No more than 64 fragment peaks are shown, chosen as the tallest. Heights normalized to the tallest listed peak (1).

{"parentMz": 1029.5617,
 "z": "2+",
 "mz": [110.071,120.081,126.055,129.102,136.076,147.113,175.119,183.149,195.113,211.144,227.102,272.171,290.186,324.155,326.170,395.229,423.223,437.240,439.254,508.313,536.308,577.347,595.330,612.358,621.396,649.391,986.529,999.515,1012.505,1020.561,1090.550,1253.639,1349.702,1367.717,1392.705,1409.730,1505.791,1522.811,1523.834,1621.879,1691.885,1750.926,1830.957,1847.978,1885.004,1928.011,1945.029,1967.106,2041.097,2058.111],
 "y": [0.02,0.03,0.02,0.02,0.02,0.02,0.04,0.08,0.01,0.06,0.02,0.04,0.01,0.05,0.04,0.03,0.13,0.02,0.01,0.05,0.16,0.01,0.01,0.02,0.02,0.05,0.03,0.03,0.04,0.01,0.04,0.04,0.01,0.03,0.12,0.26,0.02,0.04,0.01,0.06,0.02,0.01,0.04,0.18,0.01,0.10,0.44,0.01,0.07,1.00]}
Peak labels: 175.12 y1; 183.15 a2; 195.11 int PP; 211.14 b2; 227.10 int PE; 272.17 y2; 290.19 b3-H2O; 324.16 int PPE; 326.17 int PEV; 423.22 int PPEV; 437.24 b4; 439.25 int PEVI; 508.31 a5; 536.31 b5; 595.33 y5-NH3; 612.36 y5; 621.40 a6; 649.39 b6; 999.52 y8; 1020.56 p-H2O++; 1392.71 y12-NH3; 1409.73 y12; 1505.79 y13-NH3; 1522.81 y13; 1621.88 y14; 1750.93 y15; 1830.96 y16-NH3; 1847.98 y16; 1928.01 y17-NH3; 1945.03 y17; 2058.11 p
Call: IPPEVIPALENC[Carbamidomethyl]LPSRPR (secure)
PTMs: carbamidomethylation on C12
Chemical formula: C91H152N26O26S
Calculated mass: 2057.1092 Da
Error: -0.2 ppm
Cleavages seen: 10 of 17
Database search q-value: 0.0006
Precursor neutral mass: 2057.109 Da

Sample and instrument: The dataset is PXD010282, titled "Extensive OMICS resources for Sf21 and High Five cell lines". Organisms in this study: Spodoptera frugiperda and Trichoplusia ni. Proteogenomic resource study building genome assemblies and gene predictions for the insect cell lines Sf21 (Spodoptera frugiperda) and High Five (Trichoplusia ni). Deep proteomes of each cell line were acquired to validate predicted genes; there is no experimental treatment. The sample: strain: Sf21; material: cells; extract: tryptic peptides, high pH reversed-phase prefractionated; method: MaxQuant Andromeda peak list, HCD FTMS. The enzyme used for digestion was trypsin. Note that fragments of known charge are reported as if singly charged.